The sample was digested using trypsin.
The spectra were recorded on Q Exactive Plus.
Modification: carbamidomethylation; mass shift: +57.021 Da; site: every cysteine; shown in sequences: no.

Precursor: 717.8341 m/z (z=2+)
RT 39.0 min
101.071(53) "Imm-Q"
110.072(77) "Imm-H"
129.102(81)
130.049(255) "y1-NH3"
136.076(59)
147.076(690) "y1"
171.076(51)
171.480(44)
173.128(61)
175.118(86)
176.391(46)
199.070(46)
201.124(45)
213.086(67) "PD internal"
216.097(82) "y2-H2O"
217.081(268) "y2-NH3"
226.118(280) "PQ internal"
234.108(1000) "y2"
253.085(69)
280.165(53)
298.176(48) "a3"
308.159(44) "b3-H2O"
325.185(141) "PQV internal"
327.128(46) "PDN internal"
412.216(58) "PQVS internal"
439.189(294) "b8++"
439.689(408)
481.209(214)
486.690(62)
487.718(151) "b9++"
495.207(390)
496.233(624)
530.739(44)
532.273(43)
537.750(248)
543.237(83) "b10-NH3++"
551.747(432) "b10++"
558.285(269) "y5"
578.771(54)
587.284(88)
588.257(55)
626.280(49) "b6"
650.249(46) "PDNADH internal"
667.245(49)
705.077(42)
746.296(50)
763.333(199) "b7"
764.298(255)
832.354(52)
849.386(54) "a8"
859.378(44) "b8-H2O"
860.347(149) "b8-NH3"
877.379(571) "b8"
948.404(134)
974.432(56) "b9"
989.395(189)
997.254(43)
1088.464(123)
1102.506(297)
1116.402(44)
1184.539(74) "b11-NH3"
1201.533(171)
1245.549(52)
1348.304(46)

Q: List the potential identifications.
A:
#1 LPDNADHNPQVSQ - 0.99

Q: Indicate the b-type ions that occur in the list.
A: b6, b7, b8, b9 and b10.

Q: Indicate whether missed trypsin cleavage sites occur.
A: Missed sites: 0.